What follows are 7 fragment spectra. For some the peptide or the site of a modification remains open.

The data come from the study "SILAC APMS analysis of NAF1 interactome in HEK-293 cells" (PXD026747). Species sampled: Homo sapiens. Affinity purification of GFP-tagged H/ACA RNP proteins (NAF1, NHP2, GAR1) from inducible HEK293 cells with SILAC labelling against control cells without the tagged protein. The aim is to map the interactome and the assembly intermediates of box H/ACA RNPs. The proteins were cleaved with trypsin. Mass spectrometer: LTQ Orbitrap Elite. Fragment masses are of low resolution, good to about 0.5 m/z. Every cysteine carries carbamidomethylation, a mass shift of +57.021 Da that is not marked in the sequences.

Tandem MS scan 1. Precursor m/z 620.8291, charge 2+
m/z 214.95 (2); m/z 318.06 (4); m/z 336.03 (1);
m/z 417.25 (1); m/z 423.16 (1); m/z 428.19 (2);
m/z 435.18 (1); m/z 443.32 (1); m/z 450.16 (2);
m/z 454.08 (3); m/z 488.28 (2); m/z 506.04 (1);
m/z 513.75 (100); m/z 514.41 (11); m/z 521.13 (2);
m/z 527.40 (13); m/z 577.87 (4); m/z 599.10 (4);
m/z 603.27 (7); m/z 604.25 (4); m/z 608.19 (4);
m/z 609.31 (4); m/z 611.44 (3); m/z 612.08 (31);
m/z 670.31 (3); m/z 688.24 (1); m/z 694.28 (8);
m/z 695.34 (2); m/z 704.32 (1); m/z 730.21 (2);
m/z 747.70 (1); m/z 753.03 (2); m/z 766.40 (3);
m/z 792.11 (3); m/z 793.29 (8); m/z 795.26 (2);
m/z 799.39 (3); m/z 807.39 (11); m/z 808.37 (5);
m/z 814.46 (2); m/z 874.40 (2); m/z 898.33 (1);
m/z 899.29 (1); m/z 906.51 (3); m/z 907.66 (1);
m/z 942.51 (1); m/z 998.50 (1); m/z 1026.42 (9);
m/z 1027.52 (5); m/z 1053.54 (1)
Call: not identified

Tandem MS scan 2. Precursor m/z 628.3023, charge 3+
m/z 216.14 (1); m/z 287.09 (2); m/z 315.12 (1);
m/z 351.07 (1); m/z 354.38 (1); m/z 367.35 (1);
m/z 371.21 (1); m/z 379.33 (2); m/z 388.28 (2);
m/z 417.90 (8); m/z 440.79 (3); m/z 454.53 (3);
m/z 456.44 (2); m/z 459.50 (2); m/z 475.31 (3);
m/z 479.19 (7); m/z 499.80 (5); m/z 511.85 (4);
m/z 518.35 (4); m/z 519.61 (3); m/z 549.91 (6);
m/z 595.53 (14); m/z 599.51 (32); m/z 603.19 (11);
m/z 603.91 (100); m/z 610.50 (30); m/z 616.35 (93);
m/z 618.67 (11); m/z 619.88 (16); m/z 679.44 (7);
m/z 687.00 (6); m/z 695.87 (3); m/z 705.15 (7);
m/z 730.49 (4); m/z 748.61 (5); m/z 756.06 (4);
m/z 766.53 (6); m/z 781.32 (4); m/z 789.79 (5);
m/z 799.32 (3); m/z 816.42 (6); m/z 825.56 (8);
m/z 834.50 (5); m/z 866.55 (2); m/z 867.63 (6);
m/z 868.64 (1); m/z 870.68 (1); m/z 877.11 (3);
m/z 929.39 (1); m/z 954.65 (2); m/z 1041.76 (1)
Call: TNATSPGVNSSTSPQSTDK(+4) (90%)
Formula: C74H119[2H]4N23O34
Share of listed intensity explained: 14%
Bond coverage: 9 of 18
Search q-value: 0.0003
Matched peaks:
* 388.28 = b4
* 454.53 = y4
* 456.44 = b10-H2O^2+
* 475.31 = b5
* 499.80 = b11-H2O^2+
* 603.19 = b13^2+
* 679.44 = y6
* 705.15 = y14^2+
* 766.53 = y7
* 799.32 = y16^2+
* 834.50 = y17^2+
* 867.63 = y8
* 868.64 = y8 M+1
* 954.65 = y9

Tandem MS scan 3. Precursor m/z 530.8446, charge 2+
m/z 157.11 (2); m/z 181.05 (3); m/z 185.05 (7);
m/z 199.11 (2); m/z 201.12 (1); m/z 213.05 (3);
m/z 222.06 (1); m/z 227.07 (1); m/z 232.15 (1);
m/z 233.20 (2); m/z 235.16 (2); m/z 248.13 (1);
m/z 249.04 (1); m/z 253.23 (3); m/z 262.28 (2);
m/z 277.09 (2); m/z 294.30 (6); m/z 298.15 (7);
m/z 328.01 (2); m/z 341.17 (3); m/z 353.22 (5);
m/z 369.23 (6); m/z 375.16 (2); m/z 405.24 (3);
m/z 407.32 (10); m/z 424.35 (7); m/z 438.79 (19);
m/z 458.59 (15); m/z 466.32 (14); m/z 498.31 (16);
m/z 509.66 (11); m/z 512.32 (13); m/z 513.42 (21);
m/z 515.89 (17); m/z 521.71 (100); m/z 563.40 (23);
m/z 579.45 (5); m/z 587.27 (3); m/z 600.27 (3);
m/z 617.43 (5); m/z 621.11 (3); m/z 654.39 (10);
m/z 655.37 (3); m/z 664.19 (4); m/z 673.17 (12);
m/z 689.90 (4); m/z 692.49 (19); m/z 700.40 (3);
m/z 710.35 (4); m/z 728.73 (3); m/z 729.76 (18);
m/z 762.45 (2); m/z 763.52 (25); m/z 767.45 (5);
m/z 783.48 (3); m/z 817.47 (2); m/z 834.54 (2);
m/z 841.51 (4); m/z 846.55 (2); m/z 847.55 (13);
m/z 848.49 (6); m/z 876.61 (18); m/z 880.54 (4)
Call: ALLAEGVILR(+6) (99%)
Formula: C42[13C]6H87N13O13
Share of listed intensity explained: 55%
Bond coverage: 7 of 9
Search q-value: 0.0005
Matched peaks:
* 157.11 = a2
* 181.05 = y1
* 185.05 = b2
* 294.30 = y2
* 298.15 = b3
* 341.17 = a4
* 369.23 = b4
* 407.32 = y3
* 438.79 = y8^2+
* 498.31 = b5
* 521.71 = prec-H2O^2+
* 563.40 = y5
* 654.39 = b7
* 655.37 = b7 M+1
* 692.49 = y6
* 763.52 = y7
* 767.45 = b8
* 876.61 = y8
* 880.54 = b9

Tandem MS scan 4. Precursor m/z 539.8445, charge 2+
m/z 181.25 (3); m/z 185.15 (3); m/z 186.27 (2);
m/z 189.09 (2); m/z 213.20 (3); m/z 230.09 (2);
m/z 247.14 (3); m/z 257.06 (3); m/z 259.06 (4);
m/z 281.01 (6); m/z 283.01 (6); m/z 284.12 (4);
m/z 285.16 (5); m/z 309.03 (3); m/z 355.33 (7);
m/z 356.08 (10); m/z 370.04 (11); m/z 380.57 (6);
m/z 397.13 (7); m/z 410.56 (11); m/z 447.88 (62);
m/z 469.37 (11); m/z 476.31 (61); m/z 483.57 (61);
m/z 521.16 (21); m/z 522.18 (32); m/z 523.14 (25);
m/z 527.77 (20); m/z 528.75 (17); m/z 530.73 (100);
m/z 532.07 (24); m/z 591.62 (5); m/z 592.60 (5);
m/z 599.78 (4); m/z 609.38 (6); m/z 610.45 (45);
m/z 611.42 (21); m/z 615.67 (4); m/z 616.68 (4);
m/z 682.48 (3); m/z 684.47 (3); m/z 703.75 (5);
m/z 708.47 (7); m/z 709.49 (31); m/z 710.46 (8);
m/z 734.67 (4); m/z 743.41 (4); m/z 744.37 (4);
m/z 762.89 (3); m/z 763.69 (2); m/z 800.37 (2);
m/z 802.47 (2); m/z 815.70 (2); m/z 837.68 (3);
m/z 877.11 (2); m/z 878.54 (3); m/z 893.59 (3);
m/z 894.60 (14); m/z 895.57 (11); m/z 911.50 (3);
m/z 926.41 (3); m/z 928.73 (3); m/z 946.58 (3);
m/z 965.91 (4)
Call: IAGQVAAANK(+4)K(+4) (99%)
Formula: C46H75[2H]8N15O14
Share of listed intensity explained: 49%
Bond coverage: 7 of 10
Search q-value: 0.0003
Matched peaks:
* 185.15 = b2
* 355.33 = y7^2+
* 447.88 = y9^2+
* 469.37 = b5
* 483.57 = y10^2+
* 530.73 = prec-H2O^2+
* 610.45 = y6
* 611.42 = b7
* 682.48 = b8
* 709.49 = y7
* 710.46 = y7 M+1
* 837.68 = y8
* 894.60 = y9
* 911.50 = b10-NH3

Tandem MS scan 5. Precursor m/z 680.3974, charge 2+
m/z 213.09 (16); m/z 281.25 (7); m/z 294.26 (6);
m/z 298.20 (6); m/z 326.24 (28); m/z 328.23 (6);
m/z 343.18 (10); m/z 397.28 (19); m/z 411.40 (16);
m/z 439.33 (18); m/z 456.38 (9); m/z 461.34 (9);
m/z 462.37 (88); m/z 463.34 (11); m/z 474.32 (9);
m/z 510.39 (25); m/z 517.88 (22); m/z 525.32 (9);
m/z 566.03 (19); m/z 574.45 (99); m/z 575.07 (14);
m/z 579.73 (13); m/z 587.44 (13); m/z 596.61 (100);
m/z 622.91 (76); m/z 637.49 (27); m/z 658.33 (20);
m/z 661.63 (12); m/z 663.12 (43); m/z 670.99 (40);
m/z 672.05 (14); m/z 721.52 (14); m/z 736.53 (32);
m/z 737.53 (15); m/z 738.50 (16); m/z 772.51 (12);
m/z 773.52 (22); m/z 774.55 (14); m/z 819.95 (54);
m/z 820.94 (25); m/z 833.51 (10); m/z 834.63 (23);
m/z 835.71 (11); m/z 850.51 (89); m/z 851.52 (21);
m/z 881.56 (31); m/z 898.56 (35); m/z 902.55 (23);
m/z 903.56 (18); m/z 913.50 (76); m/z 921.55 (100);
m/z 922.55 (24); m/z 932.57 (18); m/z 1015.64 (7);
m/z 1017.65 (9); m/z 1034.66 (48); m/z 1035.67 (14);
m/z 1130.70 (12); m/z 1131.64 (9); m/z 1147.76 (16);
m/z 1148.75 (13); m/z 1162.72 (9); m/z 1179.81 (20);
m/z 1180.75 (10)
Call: LVILANNCPALR(+6) (99%)
Formula: C53[13C]6H104N18O16S
Share of listed intensity explained: 56%
Bond coverage: 9 of 11
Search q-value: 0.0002
Matched peaks:
* 213.09 = b2
* 294.26 = y2
* 298.20 = a3
* 326.24 = b3
* 411.40 = a4
* 439.33 = b4
* 461.34 = y8^2+
* 462.37 = y4
* 463.34 = y4 M+1
* 510.39 = b5
* 517.88 = y9^2+
* 574.45 = y10^2+
* 670.99 = prec-H2O^2+
* 721.52 = b7-NH3
* 736.53 = y6
* 737.53 = y6 M+1
* 738.50 = b7
* 833.51 = y7-NH3
* 850.51 = y7
* 851.52 = y7 M+1
* 881.56 = b8-NH3
* 898.56 = b8
* 921.55 = y8
* 922.55 = y8 M+1
* 1017.65 = y9-NH3
* 1034.66 = y9
* 1035.67 = y9 M+1
* 1130.70 = y10-NH3
* 1131.64 = y10-NH3 M+1
* 1147.76 = y10
* 1148.75 = y10 M+1
* 1162.72 = b11-NH3
* 1179.81 = b11
* 1180.75 = b11 M+1

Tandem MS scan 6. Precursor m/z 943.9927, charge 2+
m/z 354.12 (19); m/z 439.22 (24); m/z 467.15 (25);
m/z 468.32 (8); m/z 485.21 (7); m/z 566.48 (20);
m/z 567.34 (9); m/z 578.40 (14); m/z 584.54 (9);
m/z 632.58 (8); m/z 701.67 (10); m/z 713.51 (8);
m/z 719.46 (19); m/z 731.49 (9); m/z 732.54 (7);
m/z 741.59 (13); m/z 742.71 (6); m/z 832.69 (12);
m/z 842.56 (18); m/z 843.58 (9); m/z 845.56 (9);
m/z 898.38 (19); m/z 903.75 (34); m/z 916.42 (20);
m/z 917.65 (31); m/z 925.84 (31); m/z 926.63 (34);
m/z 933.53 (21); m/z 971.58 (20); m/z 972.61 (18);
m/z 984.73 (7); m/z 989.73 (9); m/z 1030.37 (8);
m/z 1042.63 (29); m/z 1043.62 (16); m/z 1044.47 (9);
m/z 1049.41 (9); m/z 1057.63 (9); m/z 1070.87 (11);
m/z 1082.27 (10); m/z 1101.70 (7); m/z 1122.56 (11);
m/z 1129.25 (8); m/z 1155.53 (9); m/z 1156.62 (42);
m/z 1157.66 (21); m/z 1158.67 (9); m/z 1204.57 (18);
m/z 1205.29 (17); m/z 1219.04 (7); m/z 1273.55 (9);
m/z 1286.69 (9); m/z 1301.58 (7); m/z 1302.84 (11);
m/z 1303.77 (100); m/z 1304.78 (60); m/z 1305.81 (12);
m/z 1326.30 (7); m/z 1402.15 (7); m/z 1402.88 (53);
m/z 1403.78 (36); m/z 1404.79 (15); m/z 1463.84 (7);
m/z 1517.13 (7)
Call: EQNIVFNAETYSNLIK(+4) (99%)
Formula: C84H127[2H]4N21O28
Share of listed intensity explained: 49%
Bond coverage: 8 of 15
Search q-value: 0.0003
Matched peaks:
* 354.12 = b3-H2O
* 485.21 = b4
* 566.48 = b5-H2O
* 578.40 = y5
* 713.51 = b6-H2O
* 731.49 = b6
* 741.59 = y6
* 742.71 = y6 M+1
* 842.56 = y7
* 843.58 = y7 M+1
* 845.56 = b7
* 916.42 = b8
* 971.58 = y8
* 1042.63 = y9
* 1043.62 = y9 M+1
* 1156.62 = y10
* 1157.66 = y10 M+1
* 1286.69 = y11-NH3
* 1303.77 = y11
* 1304.78 = y11 M+1
* 1402.88 = y12
* 1403.78 = y12 M+1

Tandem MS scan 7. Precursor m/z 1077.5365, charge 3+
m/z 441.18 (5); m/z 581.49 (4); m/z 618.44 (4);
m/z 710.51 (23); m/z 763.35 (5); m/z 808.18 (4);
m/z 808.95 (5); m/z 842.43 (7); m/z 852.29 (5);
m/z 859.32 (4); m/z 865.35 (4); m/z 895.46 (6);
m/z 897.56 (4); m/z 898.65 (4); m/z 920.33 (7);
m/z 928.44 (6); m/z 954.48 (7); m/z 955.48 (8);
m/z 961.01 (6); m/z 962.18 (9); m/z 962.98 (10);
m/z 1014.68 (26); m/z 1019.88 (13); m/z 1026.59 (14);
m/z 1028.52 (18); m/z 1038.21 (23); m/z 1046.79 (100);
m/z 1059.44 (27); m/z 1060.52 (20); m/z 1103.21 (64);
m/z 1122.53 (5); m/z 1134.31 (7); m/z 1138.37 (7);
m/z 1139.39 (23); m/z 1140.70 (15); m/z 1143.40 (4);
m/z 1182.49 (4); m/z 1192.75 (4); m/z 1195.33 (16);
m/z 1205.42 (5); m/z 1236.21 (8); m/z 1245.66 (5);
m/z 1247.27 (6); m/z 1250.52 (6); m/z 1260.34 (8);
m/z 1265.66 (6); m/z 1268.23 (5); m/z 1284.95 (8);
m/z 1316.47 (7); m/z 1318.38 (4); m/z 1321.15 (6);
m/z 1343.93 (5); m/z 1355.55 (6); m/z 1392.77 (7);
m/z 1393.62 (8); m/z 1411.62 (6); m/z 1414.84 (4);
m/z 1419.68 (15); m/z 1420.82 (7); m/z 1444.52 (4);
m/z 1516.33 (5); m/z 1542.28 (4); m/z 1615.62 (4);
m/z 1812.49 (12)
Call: WIDTQVVLALPYDTPVPGYM(ox)NNTVNTMR(+6) (50%); WIDTQVVLALPYDTPVPGYMNNTVNTM(ox)R(+6) (40%)
Same sequence; the site is what is uncertain.
Matched peaks for the first candidate:
* 710.51 = y12^2+
* 842.43 = b7
* 897.56 = b16-H2O^2+
* 955.48 = y8 or b8
* 1026.59 = b9
* 1038.21 = y18-NH3^2+
* 1046.79 = y18^2+
* 1103.21 = y19^2+
* 1122.53 = b10-NH3
* 1195.33 = y21^2+
* 1265.66 = y10
* 1419.68 = y12
* 1420.82 = y12 M+1
* 1615.62 = y14